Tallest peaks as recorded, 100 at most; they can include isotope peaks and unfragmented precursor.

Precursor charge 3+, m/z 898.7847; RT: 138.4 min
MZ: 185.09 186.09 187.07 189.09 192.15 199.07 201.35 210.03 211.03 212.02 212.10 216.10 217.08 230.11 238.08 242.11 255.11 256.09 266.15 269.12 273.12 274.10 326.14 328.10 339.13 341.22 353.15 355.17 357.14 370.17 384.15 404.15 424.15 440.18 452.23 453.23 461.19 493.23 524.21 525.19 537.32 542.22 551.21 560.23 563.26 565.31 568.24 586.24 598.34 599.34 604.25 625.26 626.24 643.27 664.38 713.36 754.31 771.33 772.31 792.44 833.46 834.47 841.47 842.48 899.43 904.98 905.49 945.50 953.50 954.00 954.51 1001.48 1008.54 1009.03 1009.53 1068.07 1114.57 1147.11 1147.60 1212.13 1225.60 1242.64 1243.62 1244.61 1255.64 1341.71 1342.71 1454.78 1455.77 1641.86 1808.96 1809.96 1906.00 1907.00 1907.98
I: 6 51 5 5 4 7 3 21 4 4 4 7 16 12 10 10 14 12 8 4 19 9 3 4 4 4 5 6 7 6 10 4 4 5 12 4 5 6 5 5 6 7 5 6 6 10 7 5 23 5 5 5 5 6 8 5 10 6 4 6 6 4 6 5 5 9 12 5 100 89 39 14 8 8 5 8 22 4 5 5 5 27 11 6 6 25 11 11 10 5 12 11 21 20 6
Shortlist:
#1 GQSEGTTQPPAWLVQLC(cam)KDLYFR: 99%
Molecular formula: C121H184N32O36S | Monoisotopic mass: 2693.3272 Da | Mass error: +1.9 ppm | Cleavages seen: 14 of 22 | Neutral mass: 2693.332 Da | Order taken from the database: G1-Q2, G5-T6, T7-Q8, P10-W12, L20-R23
Fragment annotation: b2 = 186.09 | EG internal = 187.07 | SE-CO internal = 189.09 | SE-H2O internal = 199.07 | TQ-H2O internal = 212.10 | QS internal = 216.10 | SE internal = 217.08 | TQ internal = 230.11 | b3-H2O = 255.11 | b3-NH3 = 256.09 | PPA internal = 266.15 | b3 = 273.12 | SEG internal = 274.10 | PAW internal = 355.17 | b4-H2O = 384.15 | PPAW internal = 452.23 | PPAW internal M+1 = 453.23 | b6-H2O = 542.22 | b6 = 560.23 | PPAWL internal = 565.31 | y4 = 598.34 | y4 M+1 = 599.34 | b7-H2O = 643.27 | PPAWLV internal = 664.38 | y5 = 713.36 | b8-H2O = 771.33 | b8-NH3 = 772.31 | y6 = 841.47 | y14++ = 904.98 | y14++ M+1 = 905.49 | y15++ = 953.50 | y15++ M+1 = 954.00 | y15++ M+2 = 954.51 | y7 = 1001.48 | y16-H2O++ = 1008.54 | y17++ = 1068.07 | y8 = 1114.57 | y19++ = 1147.11 | y9-NH3 = 1225.60 | y9 = 1242.64 | y10 = 1341.71 | y10 M+1 = 1342.71 | y11 = 1454.78 | y14 = 1808.96 | y14 M+1 = 1809.96 | y15 = 1906.00 | y15 M+1 = 1907.00

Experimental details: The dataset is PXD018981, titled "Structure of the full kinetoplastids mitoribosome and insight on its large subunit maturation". Species listed for the study: Leishmania tarentolae and Trypanosoma cruzi cruzi. The peptides result from digestion with trypsin. The measurements used Q Exactive as the mass spectrometer and HCD for fragmentation.